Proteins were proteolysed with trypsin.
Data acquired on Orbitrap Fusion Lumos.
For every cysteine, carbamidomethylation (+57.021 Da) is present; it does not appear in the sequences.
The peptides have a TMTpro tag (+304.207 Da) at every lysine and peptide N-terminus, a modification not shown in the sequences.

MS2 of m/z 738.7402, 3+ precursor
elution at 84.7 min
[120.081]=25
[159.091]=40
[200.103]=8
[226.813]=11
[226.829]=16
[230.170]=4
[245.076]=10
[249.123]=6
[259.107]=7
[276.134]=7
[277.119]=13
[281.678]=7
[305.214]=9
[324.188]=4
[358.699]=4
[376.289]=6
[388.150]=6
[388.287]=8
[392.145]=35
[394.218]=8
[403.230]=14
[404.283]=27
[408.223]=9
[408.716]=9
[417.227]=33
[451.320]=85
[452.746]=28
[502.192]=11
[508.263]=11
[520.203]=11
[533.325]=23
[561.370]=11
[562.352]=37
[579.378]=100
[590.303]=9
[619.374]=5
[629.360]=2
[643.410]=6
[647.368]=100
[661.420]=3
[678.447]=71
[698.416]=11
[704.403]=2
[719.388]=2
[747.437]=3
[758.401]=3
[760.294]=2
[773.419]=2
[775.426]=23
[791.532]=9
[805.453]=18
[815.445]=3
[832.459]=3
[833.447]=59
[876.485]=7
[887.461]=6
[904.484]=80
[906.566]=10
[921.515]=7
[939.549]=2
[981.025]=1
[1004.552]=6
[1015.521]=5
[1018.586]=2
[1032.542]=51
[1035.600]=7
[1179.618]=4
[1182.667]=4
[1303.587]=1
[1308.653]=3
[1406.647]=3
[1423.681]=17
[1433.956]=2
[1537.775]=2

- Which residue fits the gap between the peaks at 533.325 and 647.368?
  The residue mass of asparagine (N) is 114.043, which matches the gap of 114.043.

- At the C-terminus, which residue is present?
  Lysine, K.

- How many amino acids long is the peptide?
  Its length is 13 residues.

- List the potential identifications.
  VENWAQFEDIVQK
Probability correct: 0.99

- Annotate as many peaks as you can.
  Imm-F 120.081
Imm-W 159.091
int(AQ) 200.103
int(ED) 245.076
int(FE-CO) 249.123
int(FE-H2O) 259.107
int(QF) 276.134
int(FE) 277.119
y2-NH3++ 281.678
cleaved tag 305.214
a1 376.289
int(FED) 392.145
b1 404.283
y1 451.320
int(QFED) 520.203
b2 533.325
y2-H2O 561.370
y2-NH3 562.352
y2 579.378
a3 619.374
b3-H2O 629.360
b3 647.368
y3-NH3 661.420
y3 678.447
y10-H2O++ 775.426
y4 791.532
a4 805.453
b4 833.447
a5 876.485
b5-NH3 887.461
b5 904.484
y5 906.566
a6 1004.552
b6-NH3 1015.521
b6 1032.542
y6 1035.600
b7 1179.618
y7 1182.667
b8 1308.653
b9-NH3 1406.647
b9 1423.681

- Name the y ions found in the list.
  y1, y2, y3, y4, y5, y6 and y7.

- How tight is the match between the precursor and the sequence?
  Theoretical m/z = 738.7399, thus error = +0.5 ppm.

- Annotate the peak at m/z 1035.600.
  That peak, m/z 1035.600, is y6: the last 6 residues (EDIVQK), charge 1+.